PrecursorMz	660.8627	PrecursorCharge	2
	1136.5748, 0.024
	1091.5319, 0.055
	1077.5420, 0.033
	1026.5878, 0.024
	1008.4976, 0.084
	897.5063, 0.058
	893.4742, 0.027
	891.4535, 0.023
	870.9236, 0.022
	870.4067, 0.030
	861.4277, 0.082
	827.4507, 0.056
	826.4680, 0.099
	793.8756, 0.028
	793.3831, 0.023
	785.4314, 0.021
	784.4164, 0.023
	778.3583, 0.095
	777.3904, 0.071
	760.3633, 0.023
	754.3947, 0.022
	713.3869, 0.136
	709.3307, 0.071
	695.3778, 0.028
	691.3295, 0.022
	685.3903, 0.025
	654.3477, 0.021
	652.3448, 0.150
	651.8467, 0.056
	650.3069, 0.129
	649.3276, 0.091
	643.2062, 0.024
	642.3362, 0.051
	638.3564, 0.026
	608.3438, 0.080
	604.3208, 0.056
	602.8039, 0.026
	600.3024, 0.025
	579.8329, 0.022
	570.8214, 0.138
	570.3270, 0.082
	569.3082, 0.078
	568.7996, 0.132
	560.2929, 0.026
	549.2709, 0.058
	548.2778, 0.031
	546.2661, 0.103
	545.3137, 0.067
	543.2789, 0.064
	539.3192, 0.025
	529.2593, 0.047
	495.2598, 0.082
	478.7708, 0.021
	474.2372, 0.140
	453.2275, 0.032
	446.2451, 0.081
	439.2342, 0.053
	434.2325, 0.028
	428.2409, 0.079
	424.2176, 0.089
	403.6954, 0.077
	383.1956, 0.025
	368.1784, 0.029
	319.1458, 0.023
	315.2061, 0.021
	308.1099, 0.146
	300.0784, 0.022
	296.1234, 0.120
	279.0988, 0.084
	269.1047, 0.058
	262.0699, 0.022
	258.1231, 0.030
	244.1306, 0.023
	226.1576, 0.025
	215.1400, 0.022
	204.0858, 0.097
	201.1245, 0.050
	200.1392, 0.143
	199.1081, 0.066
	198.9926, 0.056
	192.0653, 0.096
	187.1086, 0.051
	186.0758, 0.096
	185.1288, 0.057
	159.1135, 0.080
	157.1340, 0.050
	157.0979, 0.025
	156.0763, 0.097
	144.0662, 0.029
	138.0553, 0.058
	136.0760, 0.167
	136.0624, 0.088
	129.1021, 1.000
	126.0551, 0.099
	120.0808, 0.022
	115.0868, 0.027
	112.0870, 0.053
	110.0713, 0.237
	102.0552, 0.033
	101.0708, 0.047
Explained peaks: immonium Y 136.0760, a2 157.1340, b2 185.1288, y2-NH3 279.0988, y2 296.1234, y3 424.2176, y4 495.2598, b5 543.2789, y10-NH3(2+) 560.2929, y10(2+) 568.7996, b11(2+) 570.3270, b6 600.3024, y11(2+) 604.3208, y5 608.3438, parent-H2O(2+) 651.8467, parent-NH3(2+) 652.3448, a7 685.3903, b7-H2O 695.3778, b7 713.3869, b8 826.4680, y8 893.4742, b9 897.5063, y9 1008.4976, y10 1136.5748
Top hit: LAKDDGIIAKNY - firm, 99%
PTMs: none
Calculated mass: 1319.7085 Da
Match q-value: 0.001
Source protein: 40S ribosomal protein S21 (LOC103524841, Q0PXU5)
Protein positions: 72-83
Order taken from the database: none

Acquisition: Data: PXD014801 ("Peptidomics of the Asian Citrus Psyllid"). The sample was obtained from Diaphorina citri. Peptides extracted with phenol, chloroform/methanol or TCA/acetone methods, separated by centrifugal ultrafiltration, desalted, and analysed by high-resolution LC-MS/MS on an Orbitrap Fusion Lumos. Digestion protocol: none (no protease). The instrument used was Orbitrap Fusion Lumos.